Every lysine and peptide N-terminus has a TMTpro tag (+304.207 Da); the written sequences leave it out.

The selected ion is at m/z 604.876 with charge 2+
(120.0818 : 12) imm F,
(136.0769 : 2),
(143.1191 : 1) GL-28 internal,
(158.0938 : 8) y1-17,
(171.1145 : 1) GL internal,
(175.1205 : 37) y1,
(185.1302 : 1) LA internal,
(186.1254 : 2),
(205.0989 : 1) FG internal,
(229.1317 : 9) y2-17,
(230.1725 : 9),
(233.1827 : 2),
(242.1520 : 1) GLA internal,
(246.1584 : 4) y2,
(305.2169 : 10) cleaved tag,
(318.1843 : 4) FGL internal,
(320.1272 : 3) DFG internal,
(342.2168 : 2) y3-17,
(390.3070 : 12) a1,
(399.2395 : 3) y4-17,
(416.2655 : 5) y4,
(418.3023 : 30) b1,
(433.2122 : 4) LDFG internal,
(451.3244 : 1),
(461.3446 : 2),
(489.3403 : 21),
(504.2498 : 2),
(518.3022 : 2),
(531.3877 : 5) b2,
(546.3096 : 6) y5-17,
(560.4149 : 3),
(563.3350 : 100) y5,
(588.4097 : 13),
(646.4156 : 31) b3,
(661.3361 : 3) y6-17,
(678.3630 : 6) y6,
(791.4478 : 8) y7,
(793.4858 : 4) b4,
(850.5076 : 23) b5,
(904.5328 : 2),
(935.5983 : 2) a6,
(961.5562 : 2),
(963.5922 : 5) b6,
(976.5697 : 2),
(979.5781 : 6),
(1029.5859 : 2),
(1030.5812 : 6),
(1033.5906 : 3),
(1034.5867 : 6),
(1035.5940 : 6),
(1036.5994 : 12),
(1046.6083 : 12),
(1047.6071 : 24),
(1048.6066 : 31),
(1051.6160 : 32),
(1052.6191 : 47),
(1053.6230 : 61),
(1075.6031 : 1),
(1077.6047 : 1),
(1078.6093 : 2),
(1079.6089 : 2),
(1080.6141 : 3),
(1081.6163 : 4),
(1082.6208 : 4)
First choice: ILDFGLAR (leaning, 80%); else IIDFGLAR (doubtful, 10%); else LIDFGLAR (doubtful, 10%)
These differ only by I and L, which have the same mass.

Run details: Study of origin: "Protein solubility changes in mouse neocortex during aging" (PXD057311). Source species: Mus musculus. The study examines how protein solubility changes in mouse neocortex during aging, profiling the insoluble proteome (insolubilome) as a readout of proteostasis. Neocortex tissue fractions from mice of different ages were labelled with 18-plex TMT, pooled and fractionated, so every run contains all conditions. Recorded for this sample: run type: fraction series; material: neocortex; fraction: basic pH fraction 30. Digested with trypsin. Instrument and fragmentation method: Orbitrap Exploris 480, HCD.